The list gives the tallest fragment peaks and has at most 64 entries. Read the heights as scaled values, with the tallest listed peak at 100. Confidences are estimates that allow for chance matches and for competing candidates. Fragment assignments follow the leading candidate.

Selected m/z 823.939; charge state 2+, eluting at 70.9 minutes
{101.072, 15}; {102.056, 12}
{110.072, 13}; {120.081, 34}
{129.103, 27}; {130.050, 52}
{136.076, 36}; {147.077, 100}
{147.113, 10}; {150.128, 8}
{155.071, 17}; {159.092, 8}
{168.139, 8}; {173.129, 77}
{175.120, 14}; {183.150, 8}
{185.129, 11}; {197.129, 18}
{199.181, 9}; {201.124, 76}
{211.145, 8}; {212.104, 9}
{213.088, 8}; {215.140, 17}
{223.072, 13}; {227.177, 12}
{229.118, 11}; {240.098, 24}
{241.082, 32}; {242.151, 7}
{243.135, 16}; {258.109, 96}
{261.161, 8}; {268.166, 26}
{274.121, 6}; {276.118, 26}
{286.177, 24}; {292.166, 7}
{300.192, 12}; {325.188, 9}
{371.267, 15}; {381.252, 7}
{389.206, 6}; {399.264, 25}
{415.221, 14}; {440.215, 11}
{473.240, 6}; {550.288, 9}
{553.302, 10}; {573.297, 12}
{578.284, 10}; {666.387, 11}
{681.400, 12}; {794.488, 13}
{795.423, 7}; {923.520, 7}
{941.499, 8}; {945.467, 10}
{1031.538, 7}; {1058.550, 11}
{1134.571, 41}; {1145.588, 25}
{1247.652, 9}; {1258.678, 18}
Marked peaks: y1 (147.077) | y2 (276.118) | y3 (389.206) | y8 (941.499) | b2 (201.124) | b3 (300.192) | b4 (415.221) | b5 (578.284) | b10 (1145.588) | b10++ (573.297) | b11 (1258.678) | y1-NH3 (130.050) | y2-H2O (258.109) | a2 (173.129) | a5 (550.288) | internal LL-CO (199.181) | internal PN (212.104) | internal LE-CO (215.140) | internal LL (227.177) | internal LD (229.118) | internal LE (243.135) | internal YK (292.166) | internal PNL (325.188) | internal PNLD (440.215) | internal PNLDL (553.302) | internal PNLDLL (666.387) | Imm-Q (101.072) | Imm-E (102.056) | Imm-Y (136.076)
Candidate peptides:
  SIVDYKPNLDLLEQ | very high
Chemical formula: C74H119N17O25
Monoisotopic mass: 1645.8563 Da
Cleavages seen: 9 of 13
Measured neutral mass: 1645.863 Da

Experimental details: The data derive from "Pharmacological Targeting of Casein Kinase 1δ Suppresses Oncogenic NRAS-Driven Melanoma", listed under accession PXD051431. Species sampled: Homo sapiens. Conditions of this sample: strain: SK-MEL-103; material: cells; treatment: bait: FLAG-S-NRAS Q61R; extract: tandem affinity purification (anti-FLAG then S-protein). Protein digestion was performed with trypsin. Measured on Q Exactive (HCD).